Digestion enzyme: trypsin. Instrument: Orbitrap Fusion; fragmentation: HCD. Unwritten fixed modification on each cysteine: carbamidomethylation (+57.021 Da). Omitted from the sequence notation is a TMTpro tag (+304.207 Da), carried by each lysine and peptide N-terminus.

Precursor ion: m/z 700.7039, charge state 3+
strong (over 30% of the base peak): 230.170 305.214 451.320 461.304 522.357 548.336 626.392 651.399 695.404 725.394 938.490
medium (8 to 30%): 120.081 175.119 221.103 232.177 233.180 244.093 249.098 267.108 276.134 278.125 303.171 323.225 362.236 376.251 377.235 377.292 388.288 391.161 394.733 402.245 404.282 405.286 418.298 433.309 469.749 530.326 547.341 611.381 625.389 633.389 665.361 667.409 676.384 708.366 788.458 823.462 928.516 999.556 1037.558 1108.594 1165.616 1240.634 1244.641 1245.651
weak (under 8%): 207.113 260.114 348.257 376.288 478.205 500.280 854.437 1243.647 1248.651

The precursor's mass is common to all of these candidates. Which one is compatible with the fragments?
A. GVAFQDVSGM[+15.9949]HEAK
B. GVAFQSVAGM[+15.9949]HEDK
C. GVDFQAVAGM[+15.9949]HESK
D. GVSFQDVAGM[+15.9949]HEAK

GVSFQDVAGM[+15.9949]HEAK, labeled D. The number of matched b and y ions is 9 for A, 3 for B, 3 for C and 14 for D.

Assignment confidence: high
Ion assignments: 120.081 is imm(F) | 244.093 is internal QD | 249.098 is internal HE-H2O | 267.108 is internal HE | 276.134 is internal FQ | 305.214 is intact tag | 362.236 is b1+ | 391.161 is internal FQD | 394.733 is y4++ | 433.309 is a2+ | 451.320 is y1+ | 461.304 is b2+ | 522.357 is y2+ | 530.326 is b3-H2O+ | 548.336 is b3+ | 633.389 is y3-H2O+ | 651.399 is y3+ | 667.409 is a4+ | 695.404 is b4+ | 788.458 is y4+ | 823.462 is b5+ | 928.516 is y6-CH4SO+ | 938.490 is b6+ | 999.556 is y7-CH4SO+ | 1037.558 is b7+ | 1108.594 is b8+ | 1165.616 is b9+ | 1248.651 is b10-CH4SO+